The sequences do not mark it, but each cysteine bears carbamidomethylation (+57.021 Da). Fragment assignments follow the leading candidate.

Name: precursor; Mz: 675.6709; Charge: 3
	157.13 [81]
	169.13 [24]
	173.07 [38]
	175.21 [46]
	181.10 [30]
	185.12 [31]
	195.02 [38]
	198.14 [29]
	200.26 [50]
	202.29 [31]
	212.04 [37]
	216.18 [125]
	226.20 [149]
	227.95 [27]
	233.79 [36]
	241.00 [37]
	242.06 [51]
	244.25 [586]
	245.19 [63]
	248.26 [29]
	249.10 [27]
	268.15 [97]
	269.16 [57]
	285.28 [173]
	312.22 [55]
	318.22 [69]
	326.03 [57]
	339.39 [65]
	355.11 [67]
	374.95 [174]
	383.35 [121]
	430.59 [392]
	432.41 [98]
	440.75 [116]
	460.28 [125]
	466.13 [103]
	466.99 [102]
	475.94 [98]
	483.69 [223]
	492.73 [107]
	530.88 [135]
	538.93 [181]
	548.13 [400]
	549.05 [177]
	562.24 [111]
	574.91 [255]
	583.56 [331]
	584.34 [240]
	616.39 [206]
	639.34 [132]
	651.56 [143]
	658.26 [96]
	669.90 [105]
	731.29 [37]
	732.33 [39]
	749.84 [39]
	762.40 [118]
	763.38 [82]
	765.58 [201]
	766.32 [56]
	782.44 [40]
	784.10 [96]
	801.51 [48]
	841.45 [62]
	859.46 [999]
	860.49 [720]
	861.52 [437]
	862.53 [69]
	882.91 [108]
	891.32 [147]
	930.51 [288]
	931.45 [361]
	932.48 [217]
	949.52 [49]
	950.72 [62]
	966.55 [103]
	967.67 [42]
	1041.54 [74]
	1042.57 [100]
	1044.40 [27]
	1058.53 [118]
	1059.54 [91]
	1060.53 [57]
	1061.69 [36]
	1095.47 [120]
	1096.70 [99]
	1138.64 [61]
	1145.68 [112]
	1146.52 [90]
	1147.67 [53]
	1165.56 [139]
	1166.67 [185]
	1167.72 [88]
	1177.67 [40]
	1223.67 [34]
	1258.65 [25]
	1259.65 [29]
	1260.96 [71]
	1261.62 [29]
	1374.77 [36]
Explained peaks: 244.25 y2 | 460.28 y4 | 430.59 y8++ | 931.45 y9 | 466.13 y9++ | 1374.77 y13 | 285.28 b2 | 651.56 b6 | 765.58 b7 | 383.35 b7++ | 966.55 b9 | 483.69 b9++ | 548.13 b10++ | 1165.56 b11 | 583.56 b11++ | 891.32 b17++ | 226.20 y2-H2O | 1042.57 y10-NH3 | 268.15 b2-NH3 | 538.93 b10-H2O++ | 669.90 precursor-H2O+++ | 932.48 y9 iso1 | 967.67 b9 iso1
Plausible peptides:
- RKPPTANNSQAPSTN[+0.9840]SEPK 35%
- RKPPTANNSQ[+0.9840]APSTNSEPK 35%
- RKPPTAN[+0.9840]NSQAPSTNSEPK 15%
- RKPPTANN[+0.9840]SQAPSTNSEPK 10%
Organism: Homo sapiens | Neutral mass: 2023.991 Da

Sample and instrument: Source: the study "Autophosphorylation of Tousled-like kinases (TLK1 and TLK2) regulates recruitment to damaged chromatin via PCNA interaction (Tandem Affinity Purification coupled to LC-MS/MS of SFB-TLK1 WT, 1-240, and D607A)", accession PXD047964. The sample was prepared from Homo sapiens. Conditions of this sample: strain: HEK293T; material: cells; treatment: tandem affinity purification with SFB-TLK1 bait; extract: streptavidin and S-protein affinity purified complexes. For digestion, trypsin was used. The mass spectrometer used for acquisition was Orbitrap Fusion Lumos. Fragment tolerance: 0.5 m/z.